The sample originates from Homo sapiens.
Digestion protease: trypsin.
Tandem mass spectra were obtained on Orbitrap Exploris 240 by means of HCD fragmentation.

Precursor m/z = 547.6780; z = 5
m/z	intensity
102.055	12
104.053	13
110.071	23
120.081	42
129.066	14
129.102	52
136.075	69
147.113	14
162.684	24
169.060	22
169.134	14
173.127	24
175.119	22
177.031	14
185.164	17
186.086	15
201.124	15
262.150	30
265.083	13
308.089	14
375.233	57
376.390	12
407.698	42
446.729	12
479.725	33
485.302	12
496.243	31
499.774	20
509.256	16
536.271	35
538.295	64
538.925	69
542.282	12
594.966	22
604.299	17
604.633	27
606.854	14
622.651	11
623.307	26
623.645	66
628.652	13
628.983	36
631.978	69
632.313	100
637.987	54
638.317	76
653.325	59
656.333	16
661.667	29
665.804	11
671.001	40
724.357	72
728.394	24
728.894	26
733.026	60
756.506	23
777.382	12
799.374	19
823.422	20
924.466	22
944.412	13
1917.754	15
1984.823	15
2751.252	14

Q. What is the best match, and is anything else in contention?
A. NRGNRTDGSISGDRQPVTVADYISR (99%)

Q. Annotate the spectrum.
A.
175.12 y_1
262.15 y_2
375.23 y_3
538.30 y_4
653.33 y_5
724.36 y_6
823.42 y_7
924.47 y_8
407.70 b_7^2
479.73 b_9^2
536.27 b_10^2
665.80 b_13^2
496.24 b_14^3
538.93 b_15^3
604.30 b_17^3
637.99 b_18^3
671.00 b_19^3
733.03 b_21^3
799.37 b_15-NH3^2
173.13 int. SI-CO
201.12 int. SI
136.08 imm(Y)
604.63 b_17^3 iso1
638.32 b_18^3 iso1

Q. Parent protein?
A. RNA-binding protein FXR2 (FXR2, P51116), residues 593 to 617.